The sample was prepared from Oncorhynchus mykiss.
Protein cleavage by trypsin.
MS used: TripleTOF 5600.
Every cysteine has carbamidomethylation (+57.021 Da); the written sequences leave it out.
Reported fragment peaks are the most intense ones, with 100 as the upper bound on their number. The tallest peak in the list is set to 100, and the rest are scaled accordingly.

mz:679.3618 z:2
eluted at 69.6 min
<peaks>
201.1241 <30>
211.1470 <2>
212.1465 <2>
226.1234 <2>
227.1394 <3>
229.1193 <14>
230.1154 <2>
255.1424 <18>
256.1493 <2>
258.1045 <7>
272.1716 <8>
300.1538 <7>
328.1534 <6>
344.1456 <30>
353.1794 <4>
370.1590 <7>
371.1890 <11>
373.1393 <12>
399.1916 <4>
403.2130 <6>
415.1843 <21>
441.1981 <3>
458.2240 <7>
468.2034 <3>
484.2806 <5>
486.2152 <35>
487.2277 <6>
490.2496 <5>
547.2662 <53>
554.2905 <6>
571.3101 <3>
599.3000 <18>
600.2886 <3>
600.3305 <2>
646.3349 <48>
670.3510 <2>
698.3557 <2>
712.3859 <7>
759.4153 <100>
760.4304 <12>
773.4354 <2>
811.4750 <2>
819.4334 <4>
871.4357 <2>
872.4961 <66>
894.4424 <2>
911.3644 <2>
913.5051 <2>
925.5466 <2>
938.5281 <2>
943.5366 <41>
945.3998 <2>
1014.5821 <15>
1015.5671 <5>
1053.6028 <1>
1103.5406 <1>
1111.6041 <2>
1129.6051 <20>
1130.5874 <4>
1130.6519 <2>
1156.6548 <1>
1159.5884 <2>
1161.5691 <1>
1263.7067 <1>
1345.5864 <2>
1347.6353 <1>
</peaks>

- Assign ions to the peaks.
  272.17 = y2, 403.21 = y3, 490.25 = y4, 547.27 = y5, 646.33 = y6, 759.42 = y7, 872.50 = y8, 943.54 = y9, 1014.58 = y10, 1129.61 = y11, 229.12 = b2, 344.15 = b3, 415.18 = b4, 486.22 = b5, 599.30 = b6, 712.39 = b7, 255.14 = y2-17, 925.55 = y9-18, 1111.60 = y11-18, 468.20 = b5-18, 201.12 = a2, 458.22 = a5, 571.31 = a6, 670.35 = p-18^2+, 300.15 = internal LDA

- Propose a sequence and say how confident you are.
  DLDAAILVGSMPR
P(correct): 0.99
Could also be: none found

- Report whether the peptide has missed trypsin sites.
  No, none.